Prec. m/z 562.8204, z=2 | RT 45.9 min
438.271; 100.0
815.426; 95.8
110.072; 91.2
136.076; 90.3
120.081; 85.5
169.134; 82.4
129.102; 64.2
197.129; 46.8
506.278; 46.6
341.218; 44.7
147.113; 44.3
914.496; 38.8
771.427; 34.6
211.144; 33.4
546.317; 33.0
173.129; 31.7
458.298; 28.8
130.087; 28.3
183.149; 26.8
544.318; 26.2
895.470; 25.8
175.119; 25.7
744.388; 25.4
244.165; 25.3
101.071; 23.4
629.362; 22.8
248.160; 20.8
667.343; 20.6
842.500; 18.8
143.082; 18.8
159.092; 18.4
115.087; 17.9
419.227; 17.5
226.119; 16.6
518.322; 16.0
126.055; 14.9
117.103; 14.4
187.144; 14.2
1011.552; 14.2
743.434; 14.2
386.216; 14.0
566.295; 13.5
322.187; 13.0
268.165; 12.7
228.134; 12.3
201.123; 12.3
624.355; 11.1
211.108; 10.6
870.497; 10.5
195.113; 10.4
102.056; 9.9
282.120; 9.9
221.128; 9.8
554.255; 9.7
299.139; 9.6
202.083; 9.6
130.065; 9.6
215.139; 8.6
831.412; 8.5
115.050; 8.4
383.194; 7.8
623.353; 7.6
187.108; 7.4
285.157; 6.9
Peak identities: 815.43: y8 | 129.10: y1-H2O | 506.28: y10++ | 147.11: y1 | 914.50: y9 | 211.14: b2 | 458.30: y4 | 130.09: y1-NH3 | 183.15: a2 | 744.39: y7 | 629.36: y6 | 248.16: y2 | 667.34: b7 | 1011.55: y10 | 268.17: int(PVA) | 554.26: int(PVADGN) | 383.19: int(PVAD)
ID: IPVADGNPLTK (0.99)
Modified residues: none
Formula: C50H85N13O16
Precursor mass error: +2.2 ppm
Bond coverage: 8 of 10
Measured neutral mass: 1123.626 Da

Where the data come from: The sample derives from Drosophila melanogaster. The digestion used trypsin. Spectra from Q Exactive, fragmentation method HCD.